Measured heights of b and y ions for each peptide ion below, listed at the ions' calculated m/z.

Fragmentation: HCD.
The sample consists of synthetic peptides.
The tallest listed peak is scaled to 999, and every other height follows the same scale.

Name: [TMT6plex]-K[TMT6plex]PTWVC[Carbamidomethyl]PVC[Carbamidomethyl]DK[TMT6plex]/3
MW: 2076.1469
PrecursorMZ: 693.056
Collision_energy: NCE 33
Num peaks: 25
294.218 130 b1++
326.170 20 y3++
376.276 400 y1+
393.268 150 b3++
424.231 290 y5++
486.308 589 b4++
491.303 170 y2+
504.246 150 y6++
535.842 649 b5++
587.428 320 b1+
615.857 999 b6++
651.333 609 y3+
713.918 110 b8++
750.402 200 y4+
785.529 50 b3+
793.933 30 b9++
847.455 989 y5+
851.446 90 b10++
971.608 130 b4+
1007.485 370 y6+
1070.676 150 b5+
1106.554 70 y7+
1230.707 110 b6+
1292.633 20 y8+
1490.733 60 y10+

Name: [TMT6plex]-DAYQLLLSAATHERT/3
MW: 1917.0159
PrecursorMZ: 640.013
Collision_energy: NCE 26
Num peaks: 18
322.162 83 y5++
393.199 166 y7++
405.209 166 y3+
436.715 333 y8++
493.257 333 y9++
542.268 250 y4+
549.799 166 y10++
579.298 166 b3+
606.341 250 y11++
643.316 416 y5+
707.356 749 b4+
714.353 500 y6+
785.390 416 y7+
820.440 999 b5+
872.422 999 y8+
933.524 500 b6+
985.506 500 y9+
1098.590 166 y10+

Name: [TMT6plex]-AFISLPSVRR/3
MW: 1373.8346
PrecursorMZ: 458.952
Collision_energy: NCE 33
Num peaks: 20
175.119 420 y1+
215.648 30 y3++
259.164 10 y4++
301.207 100 b1+
307.690 999 y5++
331.220 30 y2+
364.232 90 y6++
407.748 60 y7++
430.288 50 y3+
448.276 440 b2+
464.290 40 y8++
517.320 100 y4+
537.825 80 y9++
561.360 380 b3+
600.869 160 b9++
614.373 549 y5+
648.392 759 b4+
727.457 20 y6+
761.476 130 b5+
814.489 40 y7+

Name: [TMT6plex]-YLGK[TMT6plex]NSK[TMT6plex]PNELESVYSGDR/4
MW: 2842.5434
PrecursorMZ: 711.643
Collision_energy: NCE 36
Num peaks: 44
175.119 999 y1+
290.146 16 y2+
347.167 65 y3+
393.234 197 b1+
434.199 147 y4+
460.802 65 b4++
493.648 344 b7+++
506.318 98 b2+
517.824 82 b5++
561.340 49 b6++
563.339 33 b3+
564.013 147 b9+++
597.263 311 y5+
607.028 704 b10+++
644.722 344 b11+++
687.736 573 b12+++
696.331 115 y6+
716.747 573 b13+++
739.969 115 b7++
749.770 295 b14+++
761.078 16 y16+++
780.085 115 y17+++
783.363 426 y7+
804.124 131 b15+++
817.780 180 y18+++
833.135 49 b16+++
845.516 33 b9++
852.142 49 b17+++
861.947 49 y13++
890.484 655 b18+++
905.463 65 y14++
910.038 49 b10++
912.406 328 y8+
962.484 49 y15++
966.580 33 b11++
1025.490 262 y9+
1031.101 82 b12++
1074.617 98 b13++
1121.672 16 b6+
1124.151 49 b14++
1154.532 82 y10+
1249.199 16 b16++
1268.575 49 y11+
1365.628 344 y12+

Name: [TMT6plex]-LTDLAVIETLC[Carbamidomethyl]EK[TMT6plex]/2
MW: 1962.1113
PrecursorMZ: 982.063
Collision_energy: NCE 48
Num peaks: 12
343.254 350 b1+
376.276 210 y1+
444.302 110 b2+
505.318 60 y2+
559.329 999 b3+
665.349 70 y3+
672.413 280 b4+
743.450 320 b5+
778.433 20 y4+
842.518 90 b6+
879.481 20 y5+
955.603 20 b7+

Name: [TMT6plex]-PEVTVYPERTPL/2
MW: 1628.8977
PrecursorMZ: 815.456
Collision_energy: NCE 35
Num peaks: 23
132.102 20 y1+
229.155 749 y2+
327.223 20 b1+
330.202 100 y3+
456.266 999 b2+
486.303 390 y4+
555.334 500 b3+
615.346 20 y5+
650.859 759 b9++
656.382 569 b4+
701.382 210 b10++
712.399 330 y6+
749.909 60 b11++
755.450 809 b5+
875.462 260 y7+
918.513 769 b6+
974.531 140 y8+
1015.566 20 b7+
1075.578 320 y9+
1144.609 150 b8+
1174.647 260 y10+
1303.689 70 y11+
1401.758 160 b10+

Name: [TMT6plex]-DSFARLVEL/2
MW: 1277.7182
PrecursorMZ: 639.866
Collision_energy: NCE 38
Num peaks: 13
132.102 77 y1+
261.145 77 y2+
345.197 615 b1+
403.722 999 b5++
432.229 230 b2+
460.264 230 b6++
509.798 384 b7++
574.319 999 b8++
579.298 692 b3+
650.335 307 b4+
700.435 77 y6+
847.504 77 y7+
934.536 768 y8+

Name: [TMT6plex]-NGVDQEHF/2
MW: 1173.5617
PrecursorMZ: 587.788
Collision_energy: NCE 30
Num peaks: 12
166.086 70 y1+
303.145 559 y2+
338.140 100 y5++
344.213 50 b1+
401.235 50 b2+
432.188 50 y3+
500.303 160 b3+
505.249 639 b7++
560.246 30 y4+
615.330 500 b4+
743.389 300 b5+
872.431 999 b6+

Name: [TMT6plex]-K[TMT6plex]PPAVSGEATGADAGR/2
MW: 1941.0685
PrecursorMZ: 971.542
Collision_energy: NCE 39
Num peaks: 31
175.119 100 y1+
232.140 20 y2+
303.178 639 y3+
418.204 30 y4+
489.242 20 y5+
546.263 40 y6+
587.428 999 b1+
612.871 60 b8++
629.805 20 y14++
647.311 40 y7+
648.390 50 b9++
678.331 140 y15++
684.481 40 b2+
698.914 20 b10++
718.348 120 y8+
727.424 20 b11++
762.943 10 b12++
820.456 50 b13++
847.390 10 y9+
852.571 30 b4+
884.486 20 b15++
904.412 50 y10+
951.639 30 b5+
991.444 90 y11+
1038.671 10 b6+
1090.512 40 y12+
1161.549 50 y13+
1224.735 30 b8+
1258.602 90 y14+
1355.655 669 y15+
1639.906 30 b13+

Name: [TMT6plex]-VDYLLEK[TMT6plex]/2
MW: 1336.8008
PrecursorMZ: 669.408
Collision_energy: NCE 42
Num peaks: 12
329.239 260 b1+
376.276 519 y1+
444.266 999 b2+
505.318 280 y2+
607.329 440 b3+
618.402 260 y3+
720.413 350 b4+
731.486 100 y4+
833.497 140 b5+
894.550 150 y5+
962.540 80 b6+
1009.577 90 y6+

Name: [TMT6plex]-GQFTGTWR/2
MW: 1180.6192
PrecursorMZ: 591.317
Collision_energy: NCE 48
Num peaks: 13
175.119 999 y1+
260.137 250 y4++
287.192 400 b1+
361.198 180 y2+
415.250 929 b2+
462.246 40 y3+
519.267 110 y4+
562.319 320 b3+
620.315 80 y5+
663.366 190 b4+
720.388 230 b5+
767.383 30 y6+
821.435 30 b6+

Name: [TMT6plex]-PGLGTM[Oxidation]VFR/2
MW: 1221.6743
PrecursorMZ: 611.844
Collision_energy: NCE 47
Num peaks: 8
175.119 999 y1+
322.187 192 y2+
384.244 448 b2+
421.256 205 y3+
497.328 371 b3+
554.350 359 b4+
655.398 615 b5+
802.433 51 b6+